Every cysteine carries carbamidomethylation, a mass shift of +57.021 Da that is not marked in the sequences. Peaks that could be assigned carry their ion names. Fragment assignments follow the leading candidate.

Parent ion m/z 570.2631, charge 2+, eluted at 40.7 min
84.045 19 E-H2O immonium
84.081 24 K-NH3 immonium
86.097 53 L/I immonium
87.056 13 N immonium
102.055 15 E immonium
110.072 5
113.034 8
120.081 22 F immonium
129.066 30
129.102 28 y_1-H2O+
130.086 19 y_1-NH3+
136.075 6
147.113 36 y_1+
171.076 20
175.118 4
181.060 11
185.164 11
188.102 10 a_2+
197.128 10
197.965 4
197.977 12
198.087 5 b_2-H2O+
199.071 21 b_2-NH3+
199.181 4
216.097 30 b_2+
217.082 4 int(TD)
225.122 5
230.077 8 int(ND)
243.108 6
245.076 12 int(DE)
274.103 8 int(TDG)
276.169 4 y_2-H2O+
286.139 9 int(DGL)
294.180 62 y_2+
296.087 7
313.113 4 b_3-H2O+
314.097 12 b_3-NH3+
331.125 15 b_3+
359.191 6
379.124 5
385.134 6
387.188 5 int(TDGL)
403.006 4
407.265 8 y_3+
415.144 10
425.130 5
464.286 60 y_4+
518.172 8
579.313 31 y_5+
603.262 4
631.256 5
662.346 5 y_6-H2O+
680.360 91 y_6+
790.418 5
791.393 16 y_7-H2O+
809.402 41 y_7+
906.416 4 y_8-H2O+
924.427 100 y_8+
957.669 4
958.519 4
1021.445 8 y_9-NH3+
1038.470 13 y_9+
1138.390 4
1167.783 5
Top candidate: TNDETDGLFK (high)
Monoisotopic mass: 1138.5142 Da
Error: -2.3 ppm
Share of listed intensity explained: 79%
Bonds covered: 9 of 9
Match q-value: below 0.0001
From protein: Dihydrolipoyl dehydrogenase (G4VCN8)
Position in protein: 418-427
Protein's organism: Schistosoma mansoni
Observed mass: 1138.512 Da
Residues whose order the peaks leave open: none

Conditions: Species sampled: Schistosoma mansoni. Recorded for this sample: material: esophageal fragment of adult worm; time: adult, 45 days after mouse infection. Digestion: trypsin. Spectra were acquired on Q Exactive HF.